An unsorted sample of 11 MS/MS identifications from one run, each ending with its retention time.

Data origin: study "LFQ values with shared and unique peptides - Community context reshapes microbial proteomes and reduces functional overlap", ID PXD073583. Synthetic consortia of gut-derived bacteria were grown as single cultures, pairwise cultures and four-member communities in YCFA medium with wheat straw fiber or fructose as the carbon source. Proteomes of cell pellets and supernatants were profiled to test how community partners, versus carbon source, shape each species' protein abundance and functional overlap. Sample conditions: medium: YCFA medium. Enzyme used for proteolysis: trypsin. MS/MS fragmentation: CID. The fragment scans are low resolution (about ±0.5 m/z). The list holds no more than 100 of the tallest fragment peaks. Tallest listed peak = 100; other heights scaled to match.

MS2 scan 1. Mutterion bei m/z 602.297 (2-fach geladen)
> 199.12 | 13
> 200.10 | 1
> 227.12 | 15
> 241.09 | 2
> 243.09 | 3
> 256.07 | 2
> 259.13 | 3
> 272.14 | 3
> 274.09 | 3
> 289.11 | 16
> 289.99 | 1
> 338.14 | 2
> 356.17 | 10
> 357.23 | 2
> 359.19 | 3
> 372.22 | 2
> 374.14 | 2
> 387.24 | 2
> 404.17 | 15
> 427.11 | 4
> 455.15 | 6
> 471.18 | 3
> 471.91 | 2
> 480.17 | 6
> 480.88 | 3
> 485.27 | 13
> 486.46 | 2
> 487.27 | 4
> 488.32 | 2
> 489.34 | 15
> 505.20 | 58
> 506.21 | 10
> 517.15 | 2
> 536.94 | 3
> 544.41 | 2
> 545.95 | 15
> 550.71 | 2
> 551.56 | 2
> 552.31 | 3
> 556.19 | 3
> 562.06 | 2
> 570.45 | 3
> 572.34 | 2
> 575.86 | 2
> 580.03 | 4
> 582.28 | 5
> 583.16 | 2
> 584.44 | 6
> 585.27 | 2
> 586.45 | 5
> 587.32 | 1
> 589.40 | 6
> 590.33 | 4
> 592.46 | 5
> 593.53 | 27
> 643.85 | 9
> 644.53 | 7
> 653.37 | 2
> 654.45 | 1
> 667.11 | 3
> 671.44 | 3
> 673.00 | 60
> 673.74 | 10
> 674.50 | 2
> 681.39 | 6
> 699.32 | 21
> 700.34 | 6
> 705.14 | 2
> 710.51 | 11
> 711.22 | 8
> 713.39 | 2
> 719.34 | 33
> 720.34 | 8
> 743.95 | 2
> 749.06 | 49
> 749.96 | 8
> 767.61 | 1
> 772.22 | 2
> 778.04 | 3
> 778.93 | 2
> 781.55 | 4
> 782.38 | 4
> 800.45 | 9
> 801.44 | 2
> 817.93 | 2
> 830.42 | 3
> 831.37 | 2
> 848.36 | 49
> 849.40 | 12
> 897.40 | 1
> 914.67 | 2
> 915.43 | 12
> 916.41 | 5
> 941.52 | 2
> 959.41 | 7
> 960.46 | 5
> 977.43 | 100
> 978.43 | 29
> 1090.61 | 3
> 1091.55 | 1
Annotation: 289.11: y2, 404.17: y3, 505.20: y4, 719.34: y6, 848.36: y7, 977.43: y8, 489.34: y8²⁺, 1090.61: y9, 545.95: y9²⁺, 227.12: b2, 356.17: b3, 485.27: b4, 699.32: b6, 800.45: b7, 915.43: b8, 272.14: y2-NH3, 387.24: y3-NH3, 487.27: y4-H2O, 830.42: y7-H2O, 959.41: y8-H2O, 582.28: b5-H2O, 681.39: b6-H2O, 782.38: b7-H2O, 199.12: a2, 593.53: precursor-H2O²⁺, 357.23: b3 isotope, 486.46: b4 isotope, 506.21: y4 isotope, 583.16: b5-H2O isotope, 700.34: b6 isotope, 720.34: y6 isotope, 801.44: b7 isotope, 849.40: y7 isotope, 916.41: b8 isotope, 978.43: y8 isotope, 1091.55: y9 isotope
First choice: LLEEDVTDNR
Estimated confidence: almost certain
Elution time: 37.1 minutes

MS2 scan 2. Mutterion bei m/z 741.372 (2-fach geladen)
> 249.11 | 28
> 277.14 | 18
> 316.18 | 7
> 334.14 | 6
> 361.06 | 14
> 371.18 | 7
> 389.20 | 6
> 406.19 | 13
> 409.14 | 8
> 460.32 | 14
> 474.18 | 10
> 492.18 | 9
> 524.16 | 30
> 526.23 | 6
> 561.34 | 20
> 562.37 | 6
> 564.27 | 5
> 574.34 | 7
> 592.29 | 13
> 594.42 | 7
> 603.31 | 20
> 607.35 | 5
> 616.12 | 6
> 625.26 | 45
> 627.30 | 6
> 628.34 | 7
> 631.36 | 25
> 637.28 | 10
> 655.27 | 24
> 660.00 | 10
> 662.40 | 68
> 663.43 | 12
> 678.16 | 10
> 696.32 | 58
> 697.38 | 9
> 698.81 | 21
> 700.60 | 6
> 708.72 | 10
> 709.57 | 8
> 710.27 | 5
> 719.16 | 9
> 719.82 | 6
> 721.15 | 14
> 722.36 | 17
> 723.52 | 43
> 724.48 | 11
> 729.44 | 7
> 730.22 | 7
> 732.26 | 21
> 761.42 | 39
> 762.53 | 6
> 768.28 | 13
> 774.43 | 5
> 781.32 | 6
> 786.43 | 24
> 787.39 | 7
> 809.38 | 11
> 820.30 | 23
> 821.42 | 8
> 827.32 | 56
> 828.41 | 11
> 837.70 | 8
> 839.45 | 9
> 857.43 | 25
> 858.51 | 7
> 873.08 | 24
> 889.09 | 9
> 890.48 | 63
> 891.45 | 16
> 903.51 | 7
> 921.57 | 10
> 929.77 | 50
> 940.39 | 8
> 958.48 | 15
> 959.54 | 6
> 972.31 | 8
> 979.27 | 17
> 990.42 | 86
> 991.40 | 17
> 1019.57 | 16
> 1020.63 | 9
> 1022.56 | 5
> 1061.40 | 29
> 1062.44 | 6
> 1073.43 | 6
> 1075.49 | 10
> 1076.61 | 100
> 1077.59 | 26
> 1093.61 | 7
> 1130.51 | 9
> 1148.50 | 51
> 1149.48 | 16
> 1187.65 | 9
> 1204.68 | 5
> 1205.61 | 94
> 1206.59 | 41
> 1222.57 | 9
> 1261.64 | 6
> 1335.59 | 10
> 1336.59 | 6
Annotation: 389.20: y3, 460.32: y4, 561.34: y5, 662.40: y6, 761.42: y7, 890.48: y8, 1019.57: y9, 1076.61: y10, 1205.61: y11, 603.31: y11²⁺, 660.00: y12²⁺, 277.14: b2, 406.19: b3, 592.29: b5, 820.30: b7, 921.57: b8, 1022.56: b9, 1093.61: b10, 1222.57: b11, 1335.59: b12, 371.18: y3-H2O, 574.34: b5-H2O, 903.51: b8-H2O, 1075.49: b10-H2O, 1204.68: b11-H2O, 249.11: a2, 564.27: a5, 732.26: precursor-H2O²⁺, 562.37: y5 isotope, 663.43: y6 isotope, 762.53: y7 isotope, 821.42: b7 isotope, 891.45: y8 isotope, 1020.63: y9 isotope, 1077.59: y10 isotope, 1206.59: y11 isotope, 1336.59: b12 isotope
First choice: YLEGEEVTTAELK
Estimated confidence: almost certain
Elution time: 46.6 minutes

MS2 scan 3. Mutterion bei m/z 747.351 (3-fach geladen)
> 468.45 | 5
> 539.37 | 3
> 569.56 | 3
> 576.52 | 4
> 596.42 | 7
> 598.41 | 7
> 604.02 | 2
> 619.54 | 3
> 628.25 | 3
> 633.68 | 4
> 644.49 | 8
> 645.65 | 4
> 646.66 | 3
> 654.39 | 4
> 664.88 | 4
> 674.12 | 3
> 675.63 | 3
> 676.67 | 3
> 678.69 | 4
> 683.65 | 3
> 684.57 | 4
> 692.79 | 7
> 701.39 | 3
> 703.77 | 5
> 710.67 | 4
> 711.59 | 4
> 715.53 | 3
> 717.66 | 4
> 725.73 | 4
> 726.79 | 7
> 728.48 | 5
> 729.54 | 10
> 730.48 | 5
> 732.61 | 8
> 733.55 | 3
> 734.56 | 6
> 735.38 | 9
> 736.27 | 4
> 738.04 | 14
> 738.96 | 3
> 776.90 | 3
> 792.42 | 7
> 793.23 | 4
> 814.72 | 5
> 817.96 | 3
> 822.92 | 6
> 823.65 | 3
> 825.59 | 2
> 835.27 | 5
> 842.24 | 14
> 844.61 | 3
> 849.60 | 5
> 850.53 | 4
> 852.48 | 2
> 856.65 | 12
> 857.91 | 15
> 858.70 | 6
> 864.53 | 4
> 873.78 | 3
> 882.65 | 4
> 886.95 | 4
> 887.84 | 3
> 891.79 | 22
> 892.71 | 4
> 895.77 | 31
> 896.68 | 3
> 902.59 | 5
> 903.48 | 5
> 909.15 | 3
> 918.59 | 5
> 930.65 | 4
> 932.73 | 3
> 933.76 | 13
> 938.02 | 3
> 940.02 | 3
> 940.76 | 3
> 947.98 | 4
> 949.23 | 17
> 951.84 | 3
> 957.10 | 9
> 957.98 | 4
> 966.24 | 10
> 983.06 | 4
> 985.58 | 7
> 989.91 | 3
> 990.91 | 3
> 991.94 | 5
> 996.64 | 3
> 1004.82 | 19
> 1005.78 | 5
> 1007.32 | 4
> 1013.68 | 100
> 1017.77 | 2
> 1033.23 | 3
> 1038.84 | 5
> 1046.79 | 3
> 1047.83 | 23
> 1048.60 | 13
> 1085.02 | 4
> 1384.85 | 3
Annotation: 468.45: y4, 596.42: y5, 856.65: y7, 985.58: y8, 891.79: y14²⁺, 949.23: y15²⁺, 1013.68: y16²⁺, 849.60: b7, 966.24: b16²⁺, 1047.83: b17²⁺, 1004.82: y16-H2O²⁺, 957.10: b16-H2O²⁺
First choice: TIEDFDKYNEELFQSAYK
Estimated confidence: almost certain
Elution time: 69.2 minutes

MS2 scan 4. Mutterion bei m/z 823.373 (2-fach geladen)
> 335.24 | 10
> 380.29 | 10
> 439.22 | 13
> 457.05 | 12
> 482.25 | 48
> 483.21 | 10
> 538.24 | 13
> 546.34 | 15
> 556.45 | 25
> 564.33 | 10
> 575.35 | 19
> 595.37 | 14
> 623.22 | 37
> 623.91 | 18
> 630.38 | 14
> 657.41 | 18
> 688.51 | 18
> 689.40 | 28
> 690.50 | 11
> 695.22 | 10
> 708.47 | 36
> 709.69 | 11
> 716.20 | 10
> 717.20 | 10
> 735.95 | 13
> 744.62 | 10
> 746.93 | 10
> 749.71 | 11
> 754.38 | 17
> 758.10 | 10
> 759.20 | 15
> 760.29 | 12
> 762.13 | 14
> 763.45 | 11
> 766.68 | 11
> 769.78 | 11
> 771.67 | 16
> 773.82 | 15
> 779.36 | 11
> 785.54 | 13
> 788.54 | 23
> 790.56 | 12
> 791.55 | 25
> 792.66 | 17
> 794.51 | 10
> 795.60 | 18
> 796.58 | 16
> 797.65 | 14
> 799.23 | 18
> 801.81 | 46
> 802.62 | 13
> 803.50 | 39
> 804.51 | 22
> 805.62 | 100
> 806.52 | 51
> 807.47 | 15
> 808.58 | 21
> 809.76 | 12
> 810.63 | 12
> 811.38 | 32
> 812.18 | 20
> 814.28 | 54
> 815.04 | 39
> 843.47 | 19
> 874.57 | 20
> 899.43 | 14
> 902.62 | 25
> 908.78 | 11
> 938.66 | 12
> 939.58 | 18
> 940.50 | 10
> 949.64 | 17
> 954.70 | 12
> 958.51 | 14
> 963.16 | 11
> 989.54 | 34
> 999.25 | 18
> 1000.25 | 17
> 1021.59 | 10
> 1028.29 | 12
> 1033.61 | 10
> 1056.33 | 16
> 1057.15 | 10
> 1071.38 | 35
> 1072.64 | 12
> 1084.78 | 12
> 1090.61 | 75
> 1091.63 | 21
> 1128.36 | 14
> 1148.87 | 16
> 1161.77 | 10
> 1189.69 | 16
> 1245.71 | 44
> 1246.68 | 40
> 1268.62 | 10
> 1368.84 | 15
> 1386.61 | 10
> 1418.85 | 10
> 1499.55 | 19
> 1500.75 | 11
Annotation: 575.35: y5, 688.51: y6, 803.50: y7, 874.57: y8, 989.54: y9, 1090.61: y10, 1189.69: y11, 595.37: y11²⁺, 657.41: b6, 843.47: b8, 958.51: b9, 1071.38: b10, 1386.61: b13, 439.22: b4-H2O, 538.24: b5-H2O, 754.38: b7-H2O, 814.28: precursor-H2O²⁺, 804.51: y7 isotope, 1091.63: y10 isotope
First choice: [Gln->pyro-Glu]-QDTEVTDADIDAEIK
Estimated confidence: almost certain
Elution time: 60.1 minutes

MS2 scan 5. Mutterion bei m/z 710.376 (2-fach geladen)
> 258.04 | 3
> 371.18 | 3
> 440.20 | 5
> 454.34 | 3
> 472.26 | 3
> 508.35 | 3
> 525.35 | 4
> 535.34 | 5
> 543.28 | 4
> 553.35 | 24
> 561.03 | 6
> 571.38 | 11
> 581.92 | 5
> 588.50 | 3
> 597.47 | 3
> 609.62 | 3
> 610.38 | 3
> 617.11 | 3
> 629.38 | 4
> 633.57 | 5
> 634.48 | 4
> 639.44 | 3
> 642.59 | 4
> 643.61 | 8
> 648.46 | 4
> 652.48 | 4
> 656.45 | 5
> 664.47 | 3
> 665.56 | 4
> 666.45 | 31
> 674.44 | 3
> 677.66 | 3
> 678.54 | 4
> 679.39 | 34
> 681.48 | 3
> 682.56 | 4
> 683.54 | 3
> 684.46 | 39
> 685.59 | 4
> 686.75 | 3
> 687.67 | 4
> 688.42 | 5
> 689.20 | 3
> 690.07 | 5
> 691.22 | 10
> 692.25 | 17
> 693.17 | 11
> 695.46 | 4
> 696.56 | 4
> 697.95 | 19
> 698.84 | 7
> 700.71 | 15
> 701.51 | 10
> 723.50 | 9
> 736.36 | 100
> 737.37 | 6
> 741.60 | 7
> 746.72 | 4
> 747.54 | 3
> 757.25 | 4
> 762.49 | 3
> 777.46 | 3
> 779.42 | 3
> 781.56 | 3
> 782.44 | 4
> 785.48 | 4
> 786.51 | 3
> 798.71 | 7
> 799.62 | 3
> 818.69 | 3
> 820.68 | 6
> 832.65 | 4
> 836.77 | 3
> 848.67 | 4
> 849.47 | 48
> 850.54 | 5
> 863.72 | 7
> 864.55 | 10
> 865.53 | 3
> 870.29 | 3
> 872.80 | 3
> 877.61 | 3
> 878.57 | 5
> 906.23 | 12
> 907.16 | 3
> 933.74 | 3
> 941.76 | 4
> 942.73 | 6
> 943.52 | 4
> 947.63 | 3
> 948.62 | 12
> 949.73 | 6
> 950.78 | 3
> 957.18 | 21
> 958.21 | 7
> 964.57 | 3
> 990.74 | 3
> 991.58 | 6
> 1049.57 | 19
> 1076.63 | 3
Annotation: 679.39: y5, 736.36: y6, 849.47: y7, 948.62: y8, 1049.57: y9, 371.18: b4, 472.26: b5, 571.38: b6, 684.46: b7, 741.60: b8, 454.34: b5-H2O, 553.35: b6-H2O, 666.45: b7-H2O, 723.50: b8-H2O, 685.59: b7 isotope, 737.37: y6 isotope, 850.54: y7 isotope, 949.73: y8 isotope
First choice: SGLITVLGPEYDR
Estimated confidence: almost certain
Elution time: 60.5 minutes

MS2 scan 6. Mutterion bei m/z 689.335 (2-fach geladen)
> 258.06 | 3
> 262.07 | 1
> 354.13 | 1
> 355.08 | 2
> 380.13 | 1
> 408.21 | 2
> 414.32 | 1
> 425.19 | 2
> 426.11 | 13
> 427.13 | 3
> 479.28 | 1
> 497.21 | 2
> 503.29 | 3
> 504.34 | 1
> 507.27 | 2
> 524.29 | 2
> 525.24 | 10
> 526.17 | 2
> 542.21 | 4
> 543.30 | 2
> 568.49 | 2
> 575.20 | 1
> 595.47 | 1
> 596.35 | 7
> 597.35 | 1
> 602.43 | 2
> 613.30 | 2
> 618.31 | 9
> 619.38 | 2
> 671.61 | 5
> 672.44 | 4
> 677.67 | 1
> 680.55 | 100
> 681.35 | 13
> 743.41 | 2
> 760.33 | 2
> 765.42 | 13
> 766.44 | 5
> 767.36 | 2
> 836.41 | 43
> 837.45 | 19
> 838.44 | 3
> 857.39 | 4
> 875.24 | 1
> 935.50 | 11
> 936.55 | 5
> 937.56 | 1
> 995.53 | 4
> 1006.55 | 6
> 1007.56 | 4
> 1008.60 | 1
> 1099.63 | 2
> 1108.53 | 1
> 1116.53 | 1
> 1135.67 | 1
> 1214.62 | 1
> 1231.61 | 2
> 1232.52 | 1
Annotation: 503.29: y4, 618.31: y5, 765.42: y6, 836.41: y7, 935.50: y8, 1006.55: y9, 542.21: b6, 426.11: b5-NH3, 525.24: b6-NH3, 596.35: b7-NH3, 857.39: b9-H2O, 680.55: precursor-H2O²⁺, 427.13: b5-NH3 isotope, 504.34: y4 isotope, 526.17: b6-NH3 isotope, 543.30: b6 isotope, 597.35: b7-NH3 isotope, 619.38: y5 isotope, 766.44: y6 isotope, 837.45: y7 isotope, 936.55: y8 isotope, 1007.56: y9 isotope
First choice: QGGEAVAFDQIDK
Estimated confidence: almost certain
Elution time: 43.2 minutes

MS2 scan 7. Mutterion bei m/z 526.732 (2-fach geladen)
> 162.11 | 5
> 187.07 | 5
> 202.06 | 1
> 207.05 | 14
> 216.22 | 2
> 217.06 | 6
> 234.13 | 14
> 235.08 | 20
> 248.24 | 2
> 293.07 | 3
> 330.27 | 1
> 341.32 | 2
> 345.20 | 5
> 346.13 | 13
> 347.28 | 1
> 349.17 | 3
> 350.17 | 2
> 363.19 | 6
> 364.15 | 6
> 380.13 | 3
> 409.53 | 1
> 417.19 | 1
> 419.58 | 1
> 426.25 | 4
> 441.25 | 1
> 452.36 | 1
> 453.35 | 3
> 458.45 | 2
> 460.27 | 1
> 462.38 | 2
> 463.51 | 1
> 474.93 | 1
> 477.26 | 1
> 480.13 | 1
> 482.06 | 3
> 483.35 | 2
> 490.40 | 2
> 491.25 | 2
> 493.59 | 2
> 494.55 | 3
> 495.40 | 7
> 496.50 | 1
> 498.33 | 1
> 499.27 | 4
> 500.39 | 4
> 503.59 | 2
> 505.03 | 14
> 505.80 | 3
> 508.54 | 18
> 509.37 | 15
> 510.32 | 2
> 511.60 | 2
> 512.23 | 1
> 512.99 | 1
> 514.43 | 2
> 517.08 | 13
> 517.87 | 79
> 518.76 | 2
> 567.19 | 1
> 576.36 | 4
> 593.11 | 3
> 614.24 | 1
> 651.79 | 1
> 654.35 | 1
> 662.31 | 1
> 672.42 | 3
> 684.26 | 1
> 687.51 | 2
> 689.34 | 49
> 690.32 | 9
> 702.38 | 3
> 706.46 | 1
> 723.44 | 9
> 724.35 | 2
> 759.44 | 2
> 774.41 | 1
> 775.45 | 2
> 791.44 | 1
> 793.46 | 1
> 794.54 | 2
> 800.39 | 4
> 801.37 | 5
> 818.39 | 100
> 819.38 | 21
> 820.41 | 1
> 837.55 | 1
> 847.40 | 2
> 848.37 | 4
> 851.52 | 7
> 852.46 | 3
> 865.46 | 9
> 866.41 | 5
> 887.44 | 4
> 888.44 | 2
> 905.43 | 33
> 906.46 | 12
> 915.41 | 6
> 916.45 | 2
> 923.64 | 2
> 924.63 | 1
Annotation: 234.13: y2, 363.19: y3, 689.34: y5, 818.39: y6, 905.43: y7, 453.35: y7²⁺, 235.08: b2, 364.15: b3, 690.32: b5, 819.38: b6, 216.22: y2-H2O, 800.39: y6-H2O, 887.44: y7-H2O, 346.13: b3-H2O, 207.05: a2, 499.27: a4, 517.87: precursor-H2O²⁺, 820.41: b6 isotope
First choice: FSEYYESK
Estimated confidence: almost certain
Elution time: 29.7 minutes

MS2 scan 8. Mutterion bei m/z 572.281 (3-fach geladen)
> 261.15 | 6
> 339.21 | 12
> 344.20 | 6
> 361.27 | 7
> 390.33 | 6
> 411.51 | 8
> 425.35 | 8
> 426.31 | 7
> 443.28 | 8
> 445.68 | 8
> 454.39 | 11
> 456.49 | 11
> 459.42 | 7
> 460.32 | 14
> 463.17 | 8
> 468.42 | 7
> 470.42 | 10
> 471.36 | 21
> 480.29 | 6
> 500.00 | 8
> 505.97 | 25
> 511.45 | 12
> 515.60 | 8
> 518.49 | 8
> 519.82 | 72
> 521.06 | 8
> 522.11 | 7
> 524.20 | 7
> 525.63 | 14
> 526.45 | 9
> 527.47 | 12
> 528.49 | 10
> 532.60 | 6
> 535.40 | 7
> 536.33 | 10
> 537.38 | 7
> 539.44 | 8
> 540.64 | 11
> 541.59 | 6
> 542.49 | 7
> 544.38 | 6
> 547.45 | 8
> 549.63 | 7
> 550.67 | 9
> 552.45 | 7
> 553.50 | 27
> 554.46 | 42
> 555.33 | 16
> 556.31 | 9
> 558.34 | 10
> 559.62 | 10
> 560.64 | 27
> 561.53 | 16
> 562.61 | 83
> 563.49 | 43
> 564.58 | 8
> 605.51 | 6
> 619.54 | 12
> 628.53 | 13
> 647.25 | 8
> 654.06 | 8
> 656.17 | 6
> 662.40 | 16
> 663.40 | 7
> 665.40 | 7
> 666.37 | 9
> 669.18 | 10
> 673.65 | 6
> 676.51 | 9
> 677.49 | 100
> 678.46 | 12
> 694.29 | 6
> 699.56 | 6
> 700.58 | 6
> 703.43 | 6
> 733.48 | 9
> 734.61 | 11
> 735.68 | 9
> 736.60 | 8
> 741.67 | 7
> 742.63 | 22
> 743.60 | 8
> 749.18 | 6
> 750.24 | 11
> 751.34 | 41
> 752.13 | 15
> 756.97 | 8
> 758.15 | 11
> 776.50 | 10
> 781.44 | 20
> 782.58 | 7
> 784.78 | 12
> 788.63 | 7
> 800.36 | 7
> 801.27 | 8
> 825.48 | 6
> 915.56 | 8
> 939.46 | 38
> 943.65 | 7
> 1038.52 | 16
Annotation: 390.33: y4, 677.49: y7, 339.21: y7²⁺, 776.50: y8, 527.47: y10²⁺, 628.53: y12²⁺, 751.34: y14²⁺, 361.27: b3, 460.32: b4, 547.45: b5, 662.40: b6, 825.48: b7, 939.46: b8, 470.42: b8²⁺, 1038.52: b9, 519.82: b9²⁺, 734.61: b14²⁺, 558.34: y6-H2O, 344.20: b3-NH3, 443.28: b4-NH3, 678.46: y7 isotope
First choice: VNFVSDYNVTGEAATK
Estimated confidence: almost certain
Elution time: 49.4 minutes

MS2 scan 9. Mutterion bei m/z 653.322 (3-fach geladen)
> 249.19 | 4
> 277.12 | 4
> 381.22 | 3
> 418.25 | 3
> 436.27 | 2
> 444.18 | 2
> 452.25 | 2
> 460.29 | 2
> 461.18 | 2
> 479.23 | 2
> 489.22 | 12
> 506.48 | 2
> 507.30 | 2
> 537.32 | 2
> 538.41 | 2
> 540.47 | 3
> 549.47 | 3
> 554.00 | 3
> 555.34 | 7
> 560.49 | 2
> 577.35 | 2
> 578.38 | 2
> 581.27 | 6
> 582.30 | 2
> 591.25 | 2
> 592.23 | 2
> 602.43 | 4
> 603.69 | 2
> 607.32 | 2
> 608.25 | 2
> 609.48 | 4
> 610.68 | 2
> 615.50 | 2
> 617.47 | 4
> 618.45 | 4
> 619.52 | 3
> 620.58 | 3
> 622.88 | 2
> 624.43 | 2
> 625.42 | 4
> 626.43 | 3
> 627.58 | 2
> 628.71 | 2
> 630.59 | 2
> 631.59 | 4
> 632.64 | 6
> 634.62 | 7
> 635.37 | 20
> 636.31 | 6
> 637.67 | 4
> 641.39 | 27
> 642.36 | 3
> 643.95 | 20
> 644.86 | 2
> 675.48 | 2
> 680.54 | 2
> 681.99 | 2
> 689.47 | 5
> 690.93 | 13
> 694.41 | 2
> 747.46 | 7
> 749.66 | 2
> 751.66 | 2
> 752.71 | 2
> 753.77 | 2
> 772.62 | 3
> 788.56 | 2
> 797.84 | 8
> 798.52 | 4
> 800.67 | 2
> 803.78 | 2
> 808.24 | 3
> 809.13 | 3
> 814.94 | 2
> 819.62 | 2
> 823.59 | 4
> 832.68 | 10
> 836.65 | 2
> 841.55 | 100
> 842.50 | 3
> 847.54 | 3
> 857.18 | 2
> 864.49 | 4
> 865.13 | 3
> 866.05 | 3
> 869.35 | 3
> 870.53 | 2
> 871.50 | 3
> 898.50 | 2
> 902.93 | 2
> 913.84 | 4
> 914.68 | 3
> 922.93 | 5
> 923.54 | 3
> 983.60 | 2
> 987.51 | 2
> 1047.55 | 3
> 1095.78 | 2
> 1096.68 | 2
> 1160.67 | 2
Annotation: 581.27: y4, 694.41: y5, 690.93: y11²⁺, 747.46: y12²⁺, 841.55: y14²⁺, 277.12: b2, 832.68: y14-H2O²⁺, 249.19: a2, 582.30: y4 isotope
First choice: LYSTIEEADKNLENYR
Estimated confidence: almost certain
Elution time: 54.8 minutes

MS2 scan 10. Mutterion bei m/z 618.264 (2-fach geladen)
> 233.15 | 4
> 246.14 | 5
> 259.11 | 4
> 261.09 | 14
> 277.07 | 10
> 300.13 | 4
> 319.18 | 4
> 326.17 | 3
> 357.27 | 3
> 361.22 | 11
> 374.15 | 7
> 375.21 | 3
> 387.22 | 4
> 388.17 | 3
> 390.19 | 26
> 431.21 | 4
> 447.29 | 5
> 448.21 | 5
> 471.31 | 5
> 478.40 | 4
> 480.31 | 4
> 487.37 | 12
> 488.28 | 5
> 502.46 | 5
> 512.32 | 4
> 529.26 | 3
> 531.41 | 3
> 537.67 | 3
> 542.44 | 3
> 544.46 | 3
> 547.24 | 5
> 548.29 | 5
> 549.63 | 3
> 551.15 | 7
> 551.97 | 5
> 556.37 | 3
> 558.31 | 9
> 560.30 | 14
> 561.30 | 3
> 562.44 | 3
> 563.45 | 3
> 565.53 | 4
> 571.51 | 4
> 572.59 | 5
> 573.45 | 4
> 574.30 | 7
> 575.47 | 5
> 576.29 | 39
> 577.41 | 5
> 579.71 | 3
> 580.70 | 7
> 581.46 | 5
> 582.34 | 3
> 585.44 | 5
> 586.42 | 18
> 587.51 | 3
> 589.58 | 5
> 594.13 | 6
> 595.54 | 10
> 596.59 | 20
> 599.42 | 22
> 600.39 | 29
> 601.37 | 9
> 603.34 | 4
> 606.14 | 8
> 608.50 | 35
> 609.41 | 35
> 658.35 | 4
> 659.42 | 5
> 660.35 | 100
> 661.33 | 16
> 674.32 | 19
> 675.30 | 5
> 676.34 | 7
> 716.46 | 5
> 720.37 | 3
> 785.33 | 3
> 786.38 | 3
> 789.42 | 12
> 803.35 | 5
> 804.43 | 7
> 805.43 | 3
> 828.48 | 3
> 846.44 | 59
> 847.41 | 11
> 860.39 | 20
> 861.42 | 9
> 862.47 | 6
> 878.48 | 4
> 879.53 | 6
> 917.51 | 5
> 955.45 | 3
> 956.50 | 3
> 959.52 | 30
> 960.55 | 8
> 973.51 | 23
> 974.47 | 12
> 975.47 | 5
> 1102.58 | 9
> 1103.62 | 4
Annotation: 319.18: y3, 448.21: y4, 660.35: y6, 789.42: y7, 846.44: y8, 959.52: y9, 277.07: b2, 390.19: b3, 447.29: b4, 576.29: b5, 917.51: b8, 431.21: y4-NH3, 828.48: y8-H2O, 259.11: b2-H2O, 558.31: b5-H2O, 577.41: b5 isotope, 661.33: y6 isotope, 847.41: y8 isotope, 960.55: y9 isotope
First choice: M[Oxidation]ELGEPDESGR
Estimated confidence: almost certain
Elution time: 34.0 minutes

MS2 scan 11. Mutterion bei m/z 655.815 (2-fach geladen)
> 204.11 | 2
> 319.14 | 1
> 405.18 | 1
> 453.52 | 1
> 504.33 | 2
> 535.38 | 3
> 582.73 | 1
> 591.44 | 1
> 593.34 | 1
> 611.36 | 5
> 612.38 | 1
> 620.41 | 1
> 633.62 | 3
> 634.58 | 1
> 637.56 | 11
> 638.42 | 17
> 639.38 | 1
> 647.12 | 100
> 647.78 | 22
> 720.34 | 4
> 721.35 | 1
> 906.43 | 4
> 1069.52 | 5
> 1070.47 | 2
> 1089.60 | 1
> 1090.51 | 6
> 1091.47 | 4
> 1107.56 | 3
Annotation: 319.14: y3, 504.33: y5, 720.34: y7, 906.43: y9, 1069.52: y10, 535.38: y10²⁺, 1107.56: b10, 1090.51: b10-NH3, 647.12: precursor-H2O²⁺, 647.78: precursor-NH3²⁺, 721.35: y7 isotope, 1070.47: y10 isotope, 1091.47: b10-NH3 isotope
First choice: QLYGESEGKDGK
Estimated confidence: almost certain
Elution time: 17.8 minutes